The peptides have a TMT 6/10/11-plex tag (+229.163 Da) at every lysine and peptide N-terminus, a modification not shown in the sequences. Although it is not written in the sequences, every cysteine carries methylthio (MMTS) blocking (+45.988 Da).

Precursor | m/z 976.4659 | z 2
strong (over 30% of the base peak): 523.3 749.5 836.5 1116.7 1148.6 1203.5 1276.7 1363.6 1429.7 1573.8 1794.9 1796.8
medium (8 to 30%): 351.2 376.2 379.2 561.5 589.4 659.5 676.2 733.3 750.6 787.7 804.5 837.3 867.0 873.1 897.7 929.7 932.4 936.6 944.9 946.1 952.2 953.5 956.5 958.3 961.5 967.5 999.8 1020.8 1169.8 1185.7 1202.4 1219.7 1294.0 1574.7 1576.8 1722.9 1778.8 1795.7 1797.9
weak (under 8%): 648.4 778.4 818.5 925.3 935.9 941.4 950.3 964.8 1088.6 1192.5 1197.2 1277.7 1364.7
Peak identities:
mz,ion
376.2,y1
523.3,y2
749.5,y4
836.5,y5
999.8,y6
1148.6,y7
1219.7,y8
1276.7,y9
1363.6,y10
1573.8,y12
787.7,y12²⁺
379.2,b1
589.4,b3
676.2,b4
733.3,b5
804.5,b6
953.5,b7
1116.7,b8
1203.5,b9
1429.7,b11
1576.8,b12
818.5,y5-H2O
778.4,y12-H2O²⁺
351.2,a1
561.5,a3
648.4,a4
925.3,a7
1088.6,a8
967.5,parent-H2O²⁺
750.6,y4 13C
837.3,y5 13C
1277.7,y9 13C
1364.7,y10 13C
1574.7,y12 13C
Best hit: CPLSGACYSPEFK [99%]
PTMs: only the fixed ones
Mass error: +2.8 ppm
Explained intensity: 68%
From protein: Coatomer subunit alpha (COPA, P53621)
Residues: 1185-1197
Order not shown by the fragments: P2-L3, P10-E11

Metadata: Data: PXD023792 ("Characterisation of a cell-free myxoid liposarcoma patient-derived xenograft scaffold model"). Source species: Homo sapiens. The digestion used trypsin. Instrument and fragmentation method: Orbitrap Fusion, CID. The fragment scans are low resolution (about ±0.5 m/z).